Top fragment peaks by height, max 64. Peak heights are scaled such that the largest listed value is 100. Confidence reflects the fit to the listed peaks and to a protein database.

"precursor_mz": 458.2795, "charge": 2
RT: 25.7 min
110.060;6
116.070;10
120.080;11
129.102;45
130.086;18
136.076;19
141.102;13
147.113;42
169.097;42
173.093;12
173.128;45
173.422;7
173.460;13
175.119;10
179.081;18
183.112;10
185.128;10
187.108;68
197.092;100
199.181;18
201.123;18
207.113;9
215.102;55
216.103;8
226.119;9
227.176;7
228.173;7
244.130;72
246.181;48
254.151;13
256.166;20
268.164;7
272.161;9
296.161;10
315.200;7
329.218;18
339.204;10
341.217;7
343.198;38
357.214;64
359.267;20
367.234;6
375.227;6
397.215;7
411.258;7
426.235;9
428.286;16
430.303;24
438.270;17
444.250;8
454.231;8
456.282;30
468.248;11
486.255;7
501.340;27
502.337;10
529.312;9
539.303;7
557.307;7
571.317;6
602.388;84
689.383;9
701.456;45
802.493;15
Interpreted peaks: [(129.102, "y1-H2O"), (130.086, "y1-NH3"), (147.113, "y1"), (173.093, "internal TA"), (173.128, "internal TV-CO"), (183.112, "internal TV-H2O"), (185.128, "internal AL"), (187.108, "a2"), (197.092, "b2-H2O"), (201.123, "internal TV"), (215.102, "b2"), (216.103, "b2 isotope"), (226.119, "internal TAA-H2O"), (228.173, "y2-H2O"), (244.130, "internal TAA"), (246.181, "y2"), (254.151, "internal VTA-H2O"), (256.166, "internal AAL"), (272.161, "internal VTA"), (296.161, "b3-H2O"), (343.198, "internal VTAA"), (357.214, "internal TAAL"), (359.267, "y3"), (430.303, "y4"), (468.248, "b5-H2O"), (486.255, "b5"), (501.340, "y5"), (602.388, "y6"), (701.456, "y7")]
Candidate peptides: {"(+42.01)-ATVTAALVK": 0.99}
Calculated mass: 914.5437 Da | Bonds covered: 7 of 8 | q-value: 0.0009 | From protein: Elongation factor Ts (tsf, Q8R600) | Taxon: Fusobacterium nucleatum | Precursor neutral mass: 914.544 Da

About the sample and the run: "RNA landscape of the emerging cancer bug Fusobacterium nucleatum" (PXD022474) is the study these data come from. The sample material stems from Fusobacterium nucleatum subsp. nucleatum ATCC 23726. Recorded for this sample: strain: ATCC 23726. Proteolysis: trypsin. Spectra were acquired by HCD fragmentation; the instrument was Orbitrap Fusion.